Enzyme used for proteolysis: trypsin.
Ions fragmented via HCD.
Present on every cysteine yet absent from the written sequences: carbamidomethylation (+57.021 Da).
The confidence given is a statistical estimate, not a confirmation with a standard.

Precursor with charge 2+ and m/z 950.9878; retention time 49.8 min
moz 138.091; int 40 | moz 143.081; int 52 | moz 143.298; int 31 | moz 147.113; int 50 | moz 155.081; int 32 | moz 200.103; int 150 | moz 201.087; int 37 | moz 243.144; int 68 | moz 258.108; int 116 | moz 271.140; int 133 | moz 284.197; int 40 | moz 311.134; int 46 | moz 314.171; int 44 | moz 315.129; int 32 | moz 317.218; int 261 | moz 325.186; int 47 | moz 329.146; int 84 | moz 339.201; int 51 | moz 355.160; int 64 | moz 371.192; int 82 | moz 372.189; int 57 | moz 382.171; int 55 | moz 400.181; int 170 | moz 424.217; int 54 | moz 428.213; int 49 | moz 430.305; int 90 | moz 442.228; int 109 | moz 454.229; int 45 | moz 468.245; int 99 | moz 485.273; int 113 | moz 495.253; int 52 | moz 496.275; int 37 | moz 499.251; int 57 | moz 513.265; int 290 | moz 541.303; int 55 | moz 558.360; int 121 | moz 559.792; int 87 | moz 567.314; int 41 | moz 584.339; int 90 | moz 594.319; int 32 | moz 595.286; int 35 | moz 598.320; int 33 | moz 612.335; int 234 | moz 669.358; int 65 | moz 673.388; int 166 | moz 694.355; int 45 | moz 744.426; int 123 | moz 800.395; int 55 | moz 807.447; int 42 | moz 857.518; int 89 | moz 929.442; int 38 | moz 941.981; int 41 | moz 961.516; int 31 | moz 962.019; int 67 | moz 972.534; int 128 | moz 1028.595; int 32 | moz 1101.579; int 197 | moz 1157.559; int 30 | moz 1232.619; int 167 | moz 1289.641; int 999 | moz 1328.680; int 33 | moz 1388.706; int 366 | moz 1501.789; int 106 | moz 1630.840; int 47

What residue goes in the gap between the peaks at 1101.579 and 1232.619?
The separation is 131.040, consistent with methionine (M) at residue mass 131.040.

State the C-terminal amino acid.
Lysine (K)

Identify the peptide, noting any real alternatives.
AAGAELVGMEDLADQIK(+42.01)K
Match probability: 90%

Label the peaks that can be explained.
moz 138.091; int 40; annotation ? | moz 143.081; int 52; annotation b2 | moz 143.298; int 31; annotation ? | moz 147.113; int 50; annotation y1 | moz 155.081; int 32; annotation ? | moz 200.103; int 150; annotation b3 | moz 201.087; int 37; annotation AE internal | moz 243.144; int 68; annotation a4 | moz 258.108; int 116; annotation GAE internal | moz 271.140; int 133; annotation b4 | moz 284.197; int 40; annotation IK(+42.01) internal | moz 311.134; int 46; annotation ? | moz 314.171; int 44; annotation AEL internal | moz 315.129; int 32; annotation ADQ internal | moz 317.218; int 261; annotation y2 | moz 325.186; int 47; annotation ? | moz 329.146; int 84; annotation AGAE internal | moz 339.201; int 51; annotation ? | moz 355.160; int 64; annotation ? | moz 371.192; int 82; annotation GAEL internal | moz 372.189; int 57; annotation a5 | moz 382.171; int 55; annotation b5-18 | moz 400.181; int 170; annotation b5 | moz 424.217; int 54; annotation ? | moz 428.213; int 49; annotation LADQ internal | moz 430.305; int 90; annotation y3 | moz 442.228; int 109; annotation ? | moz 454.229; int 45; annotation ? | moz 468.245; int 99; annotation ? | moz 485.273; int 113; annotation a6 | moz 495.253; int 52; annotation b6-18 | moz 496.275; int 37; annotation ? | moz 499.251; int 57; annotation ? | moz 513.265; int 290; annotation b6 | moz 541.303; int 55; annotation ? | moz 558.360; int 121; annotation y4 | moz 559.792; int 87; annotation ? | moz 567.314; int 41; annotation ? | moz 584.339; int 90; annotation a7 | moz 594.319; int 32; annotation b7-18 | moz 595.286; int 35; annotation ? | moz 598.320; int 33; annotation ? | moz 612.335; int 234; annotation b7 | moz 669.358; int 65; annotation b8 | moz 673.388; int 166; annotation y5 | moz 694.355; int 45; annotation ? | moz 744.426; int 123; annotation y6 | moz 800.395; int 55; annotation b9 | moz 807.447; int 42; annotation ? | moz 857.518; int 89; annotation y7 | moz 929.442; int 38; annotation b10 | moz 941.981; int 41; annotation precursor-18^2 | moz 961.516; int 31; annotation ? | moz 962.019; int 67; annotation ? | moz 972.534; int 128; annotation y8 | moz 1028.595; int 32; annotation ? | moz 1101.579; int 197; annotation y9 | moz 1157.559; int 30; annotation b12 | moz 1232.619; int 167; annotation y10 | moz 1289.641; int 999; annotation y11 | moz 1328.680; int 33; annotation ? | moz 1388.706; int 366; annotation y12 | moz 1501.789; int 106; annotation y13 | moz 1630.840; int 47; annotation y14

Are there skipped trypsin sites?
Zero missed sites.

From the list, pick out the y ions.
y1, y2, y3, y4, y5, y6, y7, y8, y9, y10, y11, y12, y13 and y14.